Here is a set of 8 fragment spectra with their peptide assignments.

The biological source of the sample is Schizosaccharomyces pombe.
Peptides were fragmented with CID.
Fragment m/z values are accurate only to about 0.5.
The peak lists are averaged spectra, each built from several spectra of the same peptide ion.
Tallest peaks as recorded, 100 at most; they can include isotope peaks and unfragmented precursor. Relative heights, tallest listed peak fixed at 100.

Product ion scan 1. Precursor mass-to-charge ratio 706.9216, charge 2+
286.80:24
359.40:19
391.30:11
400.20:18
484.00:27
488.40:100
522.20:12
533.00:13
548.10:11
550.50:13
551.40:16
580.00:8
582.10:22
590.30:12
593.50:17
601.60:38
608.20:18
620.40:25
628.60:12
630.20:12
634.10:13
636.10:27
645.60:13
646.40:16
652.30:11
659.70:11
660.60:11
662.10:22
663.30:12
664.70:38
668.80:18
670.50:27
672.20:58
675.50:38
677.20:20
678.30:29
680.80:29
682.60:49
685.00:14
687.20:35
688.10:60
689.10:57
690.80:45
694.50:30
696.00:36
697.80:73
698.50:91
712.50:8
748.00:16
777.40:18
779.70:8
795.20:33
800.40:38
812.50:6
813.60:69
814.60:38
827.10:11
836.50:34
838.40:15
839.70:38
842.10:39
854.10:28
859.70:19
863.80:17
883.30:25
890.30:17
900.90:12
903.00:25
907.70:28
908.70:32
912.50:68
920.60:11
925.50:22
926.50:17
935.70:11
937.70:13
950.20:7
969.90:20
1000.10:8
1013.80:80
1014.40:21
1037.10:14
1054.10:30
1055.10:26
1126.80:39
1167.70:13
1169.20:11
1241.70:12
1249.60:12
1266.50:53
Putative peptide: NGDLTVVILELVK - high, 99%
Bond coverage: 9 of 12
Taxon: Schizosaccharomyces pombe
Annotation: 359.40 [y3]; 400.20 [b4]; 488.40 [y4]; 601.60 [y5]; 697.80 [parent-H2O 2+]; 812.50 [b8]; 813.60 [y7]; 814.60 [y7 isotope]; 912.50 [y8]; 925.50 [b9]; 1013.80 [y9]; 1126.80 [y10]; 1167.70 [b11]; 1241.70 [y11]

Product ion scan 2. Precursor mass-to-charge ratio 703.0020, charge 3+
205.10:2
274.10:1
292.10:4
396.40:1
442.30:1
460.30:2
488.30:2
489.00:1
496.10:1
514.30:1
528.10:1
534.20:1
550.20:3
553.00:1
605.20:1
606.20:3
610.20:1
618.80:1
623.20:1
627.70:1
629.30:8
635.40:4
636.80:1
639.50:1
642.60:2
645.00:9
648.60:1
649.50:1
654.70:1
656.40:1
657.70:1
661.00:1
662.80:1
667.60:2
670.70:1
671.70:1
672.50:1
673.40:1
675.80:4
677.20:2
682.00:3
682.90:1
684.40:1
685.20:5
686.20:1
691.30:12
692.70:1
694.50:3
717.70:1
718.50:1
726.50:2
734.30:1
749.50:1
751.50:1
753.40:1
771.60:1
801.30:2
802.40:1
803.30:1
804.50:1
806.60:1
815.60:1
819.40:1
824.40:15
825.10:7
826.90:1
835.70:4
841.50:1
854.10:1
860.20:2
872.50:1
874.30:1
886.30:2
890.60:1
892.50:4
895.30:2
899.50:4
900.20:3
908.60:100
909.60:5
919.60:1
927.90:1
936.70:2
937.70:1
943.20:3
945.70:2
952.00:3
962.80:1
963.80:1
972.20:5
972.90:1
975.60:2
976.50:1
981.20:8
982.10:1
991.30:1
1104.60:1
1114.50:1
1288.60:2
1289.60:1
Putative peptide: M[Oxidation]GSPAPVYPSEPHLHTATAQ - high, 99%
Bond coverage: 6 of 19
Taxon: Schizosaccharomyces pombe
Annotation: 292.10 [b3]; 488.30 [y9 2+]; 550.20 [y15 3+]; 645.00 [y12 2+]; 801.30 [b8-H2O]; 802.40 [b8-H2O isotope]; 824.40 [y15 2+]; 908.60 [y17 2+]; 943.20 [y18-H2O 2+]; 952.00 [y18 2+]; 975.60 [y9]; 976.50 [y9 isotope]; 981.20 [b19 2+]; 1288.60 [y12]; 1289.60 [y12 isotope]

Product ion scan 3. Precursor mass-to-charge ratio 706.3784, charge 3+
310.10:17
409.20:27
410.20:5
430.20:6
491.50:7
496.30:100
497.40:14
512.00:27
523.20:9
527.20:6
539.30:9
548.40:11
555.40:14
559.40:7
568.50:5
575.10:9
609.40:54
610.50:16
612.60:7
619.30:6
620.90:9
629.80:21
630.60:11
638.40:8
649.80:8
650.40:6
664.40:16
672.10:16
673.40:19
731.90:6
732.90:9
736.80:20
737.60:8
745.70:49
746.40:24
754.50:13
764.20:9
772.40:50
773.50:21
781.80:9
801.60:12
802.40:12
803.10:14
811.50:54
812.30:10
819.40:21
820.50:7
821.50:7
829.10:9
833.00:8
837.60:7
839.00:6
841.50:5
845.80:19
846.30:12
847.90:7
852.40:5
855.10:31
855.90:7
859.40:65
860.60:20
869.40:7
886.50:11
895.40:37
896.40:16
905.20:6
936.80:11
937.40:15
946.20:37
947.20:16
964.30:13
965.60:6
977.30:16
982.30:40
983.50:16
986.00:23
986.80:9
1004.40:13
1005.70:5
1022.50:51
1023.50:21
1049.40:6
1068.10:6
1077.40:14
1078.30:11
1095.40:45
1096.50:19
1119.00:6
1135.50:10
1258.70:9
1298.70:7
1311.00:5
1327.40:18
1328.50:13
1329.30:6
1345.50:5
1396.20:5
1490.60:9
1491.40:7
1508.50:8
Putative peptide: ILSQITYYLYSYLSVYK - high, 99%
Bond coverage: 12 of 16
Taxon: Schizosaccharomyces pombe
Annotation: 310.10 [y2]; 409.20 [y3]; 410.20 [y3 isotope]; 430.20 [y7 2+]; 496.30 [y4]; 497.40 [y4 isotope]; 512.00 [y8 2+]; 539.30 [b9-H2O 2+]; 548.40 [b9 2+]; 555.40 [b5]; 559.40 [y9-H2O 2+]; 568.50 [y9 2+]; 609.40 [y5]; 610.50 [y5 isotope]; 620.90 [b10-H2O 2+]; 629.80 [b10 2+]; 638.40 [b6-H2O]; 649.80 [y10 2+]; 664.40 [b11-H2O 2+]; 673.40 [b11 2+]; 745.70 [b12-H2O 2+]; 772.40 [y6]; 773.50 [y6 isotope]; 781.80 [y12 2+]; 811.50 [b13 2+]; 819.40 [b7]; 820.50 [b7 isotope]; 841.50 [y7-H2O]; 855.10 [b14 2+]; 859.40 [y7]; 860.60 [y7 isotope]; 895.40 [b15-H2O 2+]; 946.20 [y15 2+]; 986.00 [b16 2+]; 1022.50 [y8]; 1023.50 [y8 isotope]; 1135.50 [y9]; 1258.70 [b10]; 1298.70 [y10]

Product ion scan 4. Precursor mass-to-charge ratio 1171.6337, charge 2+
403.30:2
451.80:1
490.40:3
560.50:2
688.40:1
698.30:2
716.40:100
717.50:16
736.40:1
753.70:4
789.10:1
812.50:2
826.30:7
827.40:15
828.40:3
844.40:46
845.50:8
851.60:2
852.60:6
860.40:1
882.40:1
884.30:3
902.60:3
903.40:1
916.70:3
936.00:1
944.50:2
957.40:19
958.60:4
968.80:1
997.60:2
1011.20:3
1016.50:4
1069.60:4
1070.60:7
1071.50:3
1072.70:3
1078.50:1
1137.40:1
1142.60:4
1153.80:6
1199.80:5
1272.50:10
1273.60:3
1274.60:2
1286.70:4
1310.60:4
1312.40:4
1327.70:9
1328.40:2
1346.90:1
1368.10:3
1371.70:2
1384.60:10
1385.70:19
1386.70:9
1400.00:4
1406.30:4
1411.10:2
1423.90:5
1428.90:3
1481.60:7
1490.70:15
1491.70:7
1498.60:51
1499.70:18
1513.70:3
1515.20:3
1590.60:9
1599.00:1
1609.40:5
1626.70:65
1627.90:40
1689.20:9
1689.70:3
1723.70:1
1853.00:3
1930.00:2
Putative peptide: LLADQIVVYQEIIQPESDIR - high, 99%
Bond coverage: 10 of 19
Taxon: Schizosaccharomyces pombe
Annotation: 403.30 [y3]; 490.40 [y4]; 698.30 [y6-H2O]; 716.40 [y6]; 717.50 [y6 isotope]; 736.40 [b7-NH3]; 826.30 [y7-H2O]; 827.40 [y7-NH3]; 828.40 [y7-NH3 isotope]; 844.40 [y7]; 845.50 [y7 isotope]; 852.60 [b8]; 957.40 [y8]; 958.60 [y8 isotope]; 997.60 [b9-H2O]; 1070.60 [y9]; 1071.50 [y9 isotope]; 1272.50 [b11]; 1273.60 [b11 isotope]; 1310.60 [y11-NH3]; 1327.70 [y11]; 1385.70 [b12]; 1386.70 [b12 isotope]; 1490.70 [y12]; 1491.70 [y12 isotope]; 1498.60 [b13]; 1499.70 [b13 isotope]; 1626.70 [b14]; 1689.20 [y14]; 1853.00 [b16]; 1930.00 [y16]

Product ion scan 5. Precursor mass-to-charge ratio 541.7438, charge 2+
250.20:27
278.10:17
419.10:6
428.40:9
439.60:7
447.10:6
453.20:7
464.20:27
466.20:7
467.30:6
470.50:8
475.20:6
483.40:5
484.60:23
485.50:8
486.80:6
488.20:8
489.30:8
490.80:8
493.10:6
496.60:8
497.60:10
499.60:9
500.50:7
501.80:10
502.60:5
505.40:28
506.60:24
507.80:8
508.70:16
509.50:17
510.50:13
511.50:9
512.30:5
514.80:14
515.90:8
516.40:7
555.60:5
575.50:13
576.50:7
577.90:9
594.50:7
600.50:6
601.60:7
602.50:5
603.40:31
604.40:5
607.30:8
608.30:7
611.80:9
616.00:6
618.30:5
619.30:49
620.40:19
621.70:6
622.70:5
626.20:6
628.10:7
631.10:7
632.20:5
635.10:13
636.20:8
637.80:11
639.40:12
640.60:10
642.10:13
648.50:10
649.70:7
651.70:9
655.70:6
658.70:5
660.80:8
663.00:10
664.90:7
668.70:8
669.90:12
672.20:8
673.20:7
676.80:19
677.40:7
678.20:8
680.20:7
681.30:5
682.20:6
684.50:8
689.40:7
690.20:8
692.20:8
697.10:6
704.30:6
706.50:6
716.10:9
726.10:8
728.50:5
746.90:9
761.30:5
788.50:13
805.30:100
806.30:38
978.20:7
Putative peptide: NYWNGSWR - high, 99%
Bond coverage: 2 of 7
Taxon: Schizosaccharomyces pombe
Annotation: 250.20 [a2]; 278.10 [b2]; 447.10 [b3-NH3]; 464.20 [b3]; 488.20 [y4-NH3]; 618.30 [b5-NH3]; 619.30 [y5]; 620.40 [y5 isotope]; 704.30 [b6-H2O]; 805.30 [y6]; 806.30 [y6 isotope]

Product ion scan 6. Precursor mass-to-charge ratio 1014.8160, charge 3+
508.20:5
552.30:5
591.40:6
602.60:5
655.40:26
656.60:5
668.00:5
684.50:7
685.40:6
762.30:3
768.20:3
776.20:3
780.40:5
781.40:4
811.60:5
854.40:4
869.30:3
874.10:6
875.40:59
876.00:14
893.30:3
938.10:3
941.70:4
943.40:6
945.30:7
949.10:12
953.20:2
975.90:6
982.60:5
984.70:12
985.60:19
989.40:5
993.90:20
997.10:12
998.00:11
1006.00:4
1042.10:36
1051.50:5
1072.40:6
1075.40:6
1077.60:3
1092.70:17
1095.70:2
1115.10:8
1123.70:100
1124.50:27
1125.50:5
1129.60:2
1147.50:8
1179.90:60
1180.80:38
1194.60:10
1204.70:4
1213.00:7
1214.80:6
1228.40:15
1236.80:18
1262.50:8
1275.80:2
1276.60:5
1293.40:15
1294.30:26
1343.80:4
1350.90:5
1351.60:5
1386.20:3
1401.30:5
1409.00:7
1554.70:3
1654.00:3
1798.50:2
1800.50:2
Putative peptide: LNDLDILYDAM[Oxidation]PTSGYSNFQIPM[Oxidation]HVR - high, 99%
Bond coverage: 10 of 25
Taxon: Schizosaccharomyces pombe
Annotation: 655.40 [y5]; 656.60 [y5 isotope]; 684.50 [b6]; 875.40 [y15 2+]; 949.10 [y16 2+]; 984.70 [y17 2+]; 1042.10 [y18 2+]; 1075.40 [b9]; 1123.70 [y19 2+]; 1179.90 [y20 2+]; 1194.60 [b21 2+]; 1236.80 [y21 2+]; 1276.60 [b11-NH3]; 1294.30 [y22 2+]; 1350.90 [y23 2+]

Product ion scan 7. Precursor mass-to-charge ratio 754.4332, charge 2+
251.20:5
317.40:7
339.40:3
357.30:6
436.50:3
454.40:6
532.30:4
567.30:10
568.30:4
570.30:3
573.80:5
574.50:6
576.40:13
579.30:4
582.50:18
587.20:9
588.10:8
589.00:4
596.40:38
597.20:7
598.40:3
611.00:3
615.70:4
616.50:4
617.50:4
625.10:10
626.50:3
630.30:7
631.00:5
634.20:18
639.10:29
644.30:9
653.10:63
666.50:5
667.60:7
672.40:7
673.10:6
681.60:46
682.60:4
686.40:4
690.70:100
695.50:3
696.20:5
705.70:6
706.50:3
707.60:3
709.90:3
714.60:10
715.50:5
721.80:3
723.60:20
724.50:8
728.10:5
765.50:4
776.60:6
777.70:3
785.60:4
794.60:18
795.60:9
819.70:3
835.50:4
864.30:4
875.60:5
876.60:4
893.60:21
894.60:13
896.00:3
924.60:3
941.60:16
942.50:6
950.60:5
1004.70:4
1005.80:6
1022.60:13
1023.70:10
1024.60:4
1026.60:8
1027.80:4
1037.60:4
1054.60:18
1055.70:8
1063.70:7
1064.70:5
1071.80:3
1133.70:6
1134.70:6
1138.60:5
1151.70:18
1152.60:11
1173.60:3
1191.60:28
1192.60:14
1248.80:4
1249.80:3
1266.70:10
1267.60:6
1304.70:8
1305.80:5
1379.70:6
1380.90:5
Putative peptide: KLDEEVARLHLGK - high, 99%
Bond coverage: 11 of 12
Taxon: Schizosaccharomyces pombe
Annotation: 317.40 [y3]; 357.30 [b3]; 454.40 [y4]; 567.30 [y5]; 568.30 [y5 isotope]; 576.40 [y10 2+]; 587.20 [a5]; 596.40 [b10 2+]; 625.10 [y11-H2O 2+]; 634.20 [y11 2+]; 653.10 [b11 2+]; 681.60 [b12 2+ or y12-H2O 2+]; 690.70 [y12 2+]; 714.60 [b6]; 715.50 [b6 isotope]; 723.60 [y6]; 724.50 [y6 isotope]; 785.60 [b7]; 794.60 [y7]; 795.60 [y7 isotope]; 893.60 [y8]; 894.60 [y8 isotope]; 924.60 [b8-NH3]; 941.60 [b8]; 942.50 [b8 isotope]; 1004.70 [y9-H2O]; 1022.60 [y9]; 1023.70 [y9 isotope]; 1026.60 [a9]; 1037.60 [b9-NH3]; 1054.60 [b9]; 1055.70 [b9 isotope]; 1133.70 [y10-H2O]; 1134.70 [y10-NH3]; 1151.70 [y10]; 1152.60 [y10 isotope]; 1173.60 [b10-H2O]; 1191.60 [b10]; 1192.60 [b10 isotope]; 1266.70 [y11]; 1267.60 [y11 isotope]; 1304.70 [b11]; 1305.80 [b11 isotope]; 1379.70 [y12]

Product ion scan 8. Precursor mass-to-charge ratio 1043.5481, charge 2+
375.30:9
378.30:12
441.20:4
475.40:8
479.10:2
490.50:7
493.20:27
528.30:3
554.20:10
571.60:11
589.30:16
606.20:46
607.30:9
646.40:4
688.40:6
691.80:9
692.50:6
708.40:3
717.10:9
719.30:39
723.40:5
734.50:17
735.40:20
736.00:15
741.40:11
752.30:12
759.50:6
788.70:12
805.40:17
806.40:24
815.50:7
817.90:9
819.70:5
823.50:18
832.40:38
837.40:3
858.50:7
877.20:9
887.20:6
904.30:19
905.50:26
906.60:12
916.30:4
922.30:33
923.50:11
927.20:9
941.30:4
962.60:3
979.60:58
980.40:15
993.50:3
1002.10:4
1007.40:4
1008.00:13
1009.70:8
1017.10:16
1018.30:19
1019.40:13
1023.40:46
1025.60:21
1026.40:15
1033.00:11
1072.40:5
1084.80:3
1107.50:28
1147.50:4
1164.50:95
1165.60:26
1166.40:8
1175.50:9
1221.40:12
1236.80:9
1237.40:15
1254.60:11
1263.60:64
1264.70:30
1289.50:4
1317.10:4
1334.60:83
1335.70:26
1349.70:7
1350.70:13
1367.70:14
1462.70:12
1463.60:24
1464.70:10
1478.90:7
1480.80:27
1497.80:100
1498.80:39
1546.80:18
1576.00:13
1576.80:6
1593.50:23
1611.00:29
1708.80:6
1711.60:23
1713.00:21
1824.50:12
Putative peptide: M[Oxidation]NLTLYAVNAFLILDSSGK - high, 99%
Bond coverage: 12 of 18
Taxon: Schizosaccharomyces pombe
Annotation: 375.30 [b3]; 378.30 [y4]; 490.50 [y9 2+]; 493.20 [y5]; 589.30 [b5]; 606.20 [y6]; 607.30 [y6 isotope]; 719.30 [y7]; 735.40 [b6-NH3]; 752.30 [b6]; 805.40 [b7-H2O]; 806.40 [b7-NH3 or y15 2+]; 815.50 [y8-NH3]; 823.50 [b7]; 832.40 [y8]; 904.30 [b8-H2O]; 905.50 [b8-NH3]; 906.60 [b8-NH3 isotope]; 922.30 [b8]; 962.60 [y9-NH3]; 979.60 [y9]; 980.40 [y9 isotope]; 1018.30 [b9-H2O]; 1107.50 [b10]; 1147.50 [y11-NH3]; 1164.50 [y11]; 1165.60 [y11 isotope]; 1237.40 [b11-NH3]; 1254.60 [b11]; 1263.60 [y12]; 1264.70 [y12 isotope]; 1334.60 [y13]; 1335.70 [y13 isotope]; 1349.70 [b12-H2O]; 1350.70 [b12-NH3]; 1367.70 [b12]; 1462.70 [b13-H2O]; 1463.60 [b13-NH3]; 1464.70 [b13-NH3 isotope]; 1480.80 [b13]; 1497.80 [y14]; 1498.80 [y14 isotope]; 1611.00 [y15]; 1708.80 [b15]; 1711.60 [y16]